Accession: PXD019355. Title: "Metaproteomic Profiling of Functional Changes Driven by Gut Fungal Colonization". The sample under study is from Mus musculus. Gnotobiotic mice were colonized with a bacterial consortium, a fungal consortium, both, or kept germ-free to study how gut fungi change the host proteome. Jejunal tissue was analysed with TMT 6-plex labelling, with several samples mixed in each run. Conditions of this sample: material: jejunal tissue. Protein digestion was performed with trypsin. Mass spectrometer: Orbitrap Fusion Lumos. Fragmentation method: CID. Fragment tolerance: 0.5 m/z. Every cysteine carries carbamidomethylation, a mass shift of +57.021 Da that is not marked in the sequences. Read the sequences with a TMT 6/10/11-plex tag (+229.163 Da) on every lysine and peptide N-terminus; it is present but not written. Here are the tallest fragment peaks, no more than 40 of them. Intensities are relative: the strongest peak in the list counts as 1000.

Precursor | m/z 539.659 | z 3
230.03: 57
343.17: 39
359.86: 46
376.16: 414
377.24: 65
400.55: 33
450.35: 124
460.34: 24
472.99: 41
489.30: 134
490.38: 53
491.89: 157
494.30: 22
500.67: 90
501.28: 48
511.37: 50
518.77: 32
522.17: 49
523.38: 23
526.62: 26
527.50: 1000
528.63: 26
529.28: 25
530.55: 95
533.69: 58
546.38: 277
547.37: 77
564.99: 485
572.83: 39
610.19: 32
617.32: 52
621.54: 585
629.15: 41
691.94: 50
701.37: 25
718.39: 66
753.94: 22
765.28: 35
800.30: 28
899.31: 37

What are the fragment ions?
376.16 -> y1; 489.30 -> y2; 546.38 -> y3; 617.32 -> y4; 718.39 -> y5; 359.86 -> y5 2+; 800.30 -> b5; 450.35 -> b6 2+; 500.67 -> b7 2+; 564.99 -> b9 2+; 621.54 -> b10 2+; 529.28 -> y3-NH3; 491.89 -> b7-H2O 2+; 527.50 -> b8-H2O 2+; 377.24 -> y1 isotope; 490.38 -> y2 isotope; 547.37 -> y3 isotope

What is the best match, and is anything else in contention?
DIDQVVTAGLK
Chance of being right: 0.99

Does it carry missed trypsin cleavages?
Count: 0.

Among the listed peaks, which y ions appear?
y1, y2, y3, y4 and y5.

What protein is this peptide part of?
Glutathione hydrolase 1 proenzyme (Ggt1, Q60928), residues 517 to 527.

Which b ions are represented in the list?
b5, b6, b7, b9 and b10.